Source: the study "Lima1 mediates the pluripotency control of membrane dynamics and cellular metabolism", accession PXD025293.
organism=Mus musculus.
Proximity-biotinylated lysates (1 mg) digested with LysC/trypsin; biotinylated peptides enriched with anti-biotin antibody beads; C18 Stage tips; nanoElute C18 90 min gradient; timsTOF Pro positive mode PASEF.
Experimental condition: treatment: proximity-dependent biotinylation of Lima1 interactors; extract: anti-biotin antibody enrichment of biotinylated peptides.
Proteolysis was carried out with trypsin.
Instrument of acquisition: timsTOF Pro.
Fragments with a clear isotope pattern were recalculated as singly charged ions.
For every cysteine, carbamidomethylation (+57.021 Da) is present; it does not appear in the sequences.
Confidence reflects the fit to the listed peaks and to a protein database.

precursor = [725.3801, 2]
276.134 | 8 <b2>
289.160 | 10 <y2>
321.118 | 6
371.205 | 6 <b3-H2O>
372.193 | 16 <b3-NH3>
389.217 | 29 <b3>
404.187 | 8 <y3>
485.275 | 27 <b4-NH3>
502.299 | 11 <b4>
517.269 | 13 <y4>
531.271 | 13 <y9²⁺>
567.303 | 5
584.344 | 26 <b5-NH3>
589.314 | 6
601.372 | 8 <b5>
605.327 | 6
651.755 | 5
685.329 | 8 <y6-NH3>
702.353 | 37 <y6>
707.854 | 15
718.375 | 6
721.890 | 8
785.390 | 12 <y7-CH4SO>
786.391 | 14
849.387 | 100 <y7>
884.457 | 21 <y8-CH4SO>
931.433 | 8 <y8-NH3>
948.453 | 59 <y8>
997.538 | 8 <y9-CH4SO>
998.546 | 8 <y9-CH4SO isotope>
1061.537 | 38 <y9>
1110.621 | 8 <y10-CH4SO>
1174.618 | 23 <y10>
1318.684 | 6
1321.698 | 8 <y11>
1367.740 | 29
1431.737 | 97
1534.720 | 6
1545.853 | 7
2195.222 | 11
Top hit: QFILVM(+15.99)NALDNR
Confidence: 0.99
Other possibilities: none
PTMs: oxidation on M6
Calculated mass: 1448.7446 Da
Precursor mass error: +0.7 ppm
Backbone bonds with an ion: 9 of 11
Species: Mus musculus
Neutral mass: 1448.746 Da
Order not fixed by the main ion series: N7-A8, N11-R12